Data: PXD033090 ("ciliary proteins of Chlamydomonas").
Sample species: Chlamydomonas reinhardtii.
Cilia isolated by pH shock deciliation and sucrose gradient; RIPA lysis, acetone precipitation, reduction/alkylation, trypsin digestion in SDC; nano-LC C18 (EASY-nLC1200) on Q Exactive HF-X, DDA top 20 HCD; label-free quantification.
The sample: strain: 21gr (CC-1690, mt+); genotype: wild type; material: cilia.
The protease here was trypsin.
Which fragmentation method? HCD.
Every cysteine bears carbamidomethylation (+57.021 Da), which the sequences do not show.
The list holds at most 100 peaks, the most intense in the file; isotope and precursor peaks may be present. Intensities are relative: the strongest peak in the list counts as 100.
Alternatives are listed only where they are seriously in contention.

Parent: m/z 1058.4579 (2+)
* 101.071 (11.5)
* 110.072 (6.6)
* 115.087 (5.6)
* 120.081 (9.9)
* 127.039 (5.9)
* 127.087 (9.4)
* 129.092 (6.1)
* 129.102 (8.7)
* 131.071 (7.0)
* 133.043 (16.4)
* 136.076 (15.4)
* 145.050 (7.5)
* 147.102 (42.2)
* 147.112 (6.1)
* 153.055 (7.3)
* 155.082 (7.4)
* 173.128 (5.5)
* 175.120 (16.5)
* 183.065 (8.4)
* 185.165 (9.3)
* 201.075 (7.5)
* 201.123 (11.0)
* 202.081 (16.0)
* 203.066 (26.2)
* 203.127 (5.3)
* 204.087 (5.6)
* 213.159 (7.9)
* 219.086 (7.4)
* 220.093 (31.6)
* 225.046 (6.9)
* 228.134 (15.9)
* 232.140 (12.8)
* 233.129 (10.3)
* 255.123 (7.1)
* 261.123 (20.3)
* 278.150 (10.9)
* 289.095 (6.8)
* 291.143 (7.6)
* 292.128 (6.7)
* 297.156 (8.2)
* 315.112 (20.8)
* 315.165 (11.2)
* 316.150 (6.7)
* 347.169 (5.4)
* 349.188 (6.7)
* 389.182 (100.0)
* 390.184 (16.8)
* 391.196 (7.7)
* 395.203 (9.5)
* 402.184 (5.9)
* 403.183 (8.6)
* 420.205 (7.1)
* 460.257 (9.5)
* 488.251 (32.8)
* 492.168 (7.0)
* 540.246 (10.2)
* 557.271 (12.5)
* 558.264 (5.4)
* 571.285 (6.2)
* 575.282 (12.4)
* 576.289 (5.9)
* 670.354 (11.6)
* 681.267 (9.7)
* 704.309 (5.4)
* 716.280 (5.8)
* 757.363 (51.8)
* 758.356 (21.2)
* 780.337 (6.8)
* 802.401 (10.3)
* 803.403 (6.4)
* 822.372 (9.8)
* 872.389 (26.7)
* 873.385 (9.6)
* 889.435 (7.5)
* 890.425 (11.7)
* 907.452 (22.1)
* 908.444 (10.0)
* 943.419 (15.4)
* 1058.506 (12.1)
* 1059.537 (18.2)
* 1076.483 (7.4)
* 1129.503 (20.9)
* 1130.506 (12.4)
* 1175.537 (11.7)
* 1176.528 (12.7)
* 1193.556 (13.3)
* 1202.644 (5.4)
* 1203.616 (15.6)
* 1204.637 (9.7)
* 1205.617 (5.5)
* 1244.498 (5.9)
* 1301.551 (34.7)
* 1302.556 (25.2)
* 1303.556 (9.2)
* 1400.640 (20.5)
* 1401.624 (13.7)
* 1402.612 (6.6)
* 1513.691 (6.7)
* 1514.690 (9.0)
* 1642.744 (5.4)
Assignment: GPCCQLVGDWADGGFTYGR 0.99
Mods: only the fixed ones | Calculated monoisotopic mass: 2114.8938 Da | Precursor error: +3.5 ppm | Share of listed intensity explained: 30% | Bond coverage: 13 of 18 | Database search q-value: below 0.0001 | Taxon: Chlamydomonas reinhardtii | Observed mass: 2114.901 Da | Stretches of unproven order: G1-P2, C4-Q5, G13-T16
Peak labels: 175.120 is y1; 232.140 is y2; 395.203 is y3; 757.363 is y7; 943.419 is y9; 1129.503 is y10; 1301.551 is y12; 1400.640 is y13; 1513.691 is y14; 155.082 is b2; 315.112 is b3; 716.280 is b6; 872.389 is b8; 1244.498 is b11; 127.087 is a2; 101.071 is imm Q; 120.081 is imm F; 133.043 is imm C(cam); 136.076 is imm Y; 873.385 is b8 isotope; 1130.506 is y10 isotope; 1302.556 is y12 isotope; 1303.556 is y12 2nd isotope; 1514.690 is y14 isotope